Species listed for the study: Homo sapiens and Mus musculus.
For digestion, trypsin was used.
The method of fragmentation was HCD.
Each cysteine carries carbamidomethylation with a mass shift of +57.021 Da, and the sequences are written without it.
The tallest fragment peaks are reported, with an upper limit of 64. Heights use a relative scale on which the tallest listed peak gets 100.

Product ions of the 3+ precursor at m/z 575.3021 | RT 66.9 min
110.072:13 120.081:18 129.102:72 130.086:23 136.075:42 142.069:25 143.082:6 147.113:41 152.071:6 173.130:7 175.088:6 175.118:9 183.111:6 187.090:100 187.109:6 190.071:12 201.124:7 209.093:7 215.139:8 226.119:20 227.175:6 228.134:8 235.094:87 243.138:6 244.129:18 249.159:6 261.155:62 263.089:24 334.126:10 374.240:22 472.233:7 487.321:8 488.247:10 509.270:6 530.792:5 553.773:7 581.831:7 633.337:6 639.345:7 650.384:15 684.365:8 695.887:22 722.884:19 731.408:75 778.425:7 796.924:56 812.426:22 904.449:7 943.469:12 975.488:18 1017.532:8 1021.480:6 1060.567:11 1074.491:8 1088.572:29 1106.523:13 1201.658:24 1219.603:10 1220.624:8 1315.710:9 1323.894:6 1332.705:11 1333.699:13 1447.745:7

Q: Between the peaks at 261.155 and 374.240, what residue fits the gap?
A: Spacing 113.085 -> leucine or isoleucine (L/I), residue mass 113.084.

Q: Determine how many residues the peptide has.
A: 14 residues long.

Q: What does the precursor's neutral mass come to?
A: In daltons, 1722.884, from (m/z − 1.00728) × 3.

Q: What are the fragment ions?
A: [(147.11, "y1"), (261.16, "y2"), (374.24, "y3"), (487.32, "y4"), (650.38, "y5"), (581.83, "y9^2"), (639.35, "y10^2"), (695.89, "y11^2"), (731.41, "y12^2"), (796.92, "y13^2"), (263.09, "b2"), (334.13, "b3"), (129.10, "y1-H2O"), (130.09, "y1-NH3"), (244.13, "y2-NH3"), (722.88, "y12-NH3^2"), (235.09, "a2"), (227.18, "internal LL"), (228.13, "internal VQ"), (136.08, "Y immonium")]

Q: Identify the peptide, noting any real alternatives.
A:
1) MMALDREVQYLLNK [99%]

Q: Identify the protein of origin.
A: Hypoxia up-regulated protein 1 (HYOU1, Q9Y4L1, Homo sapiens), residues 895 to 908 (shared; other genes: 1).

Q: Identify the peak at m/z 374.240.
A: m/z 374.240: y3, the last 3 residues (LNK), charge 1+.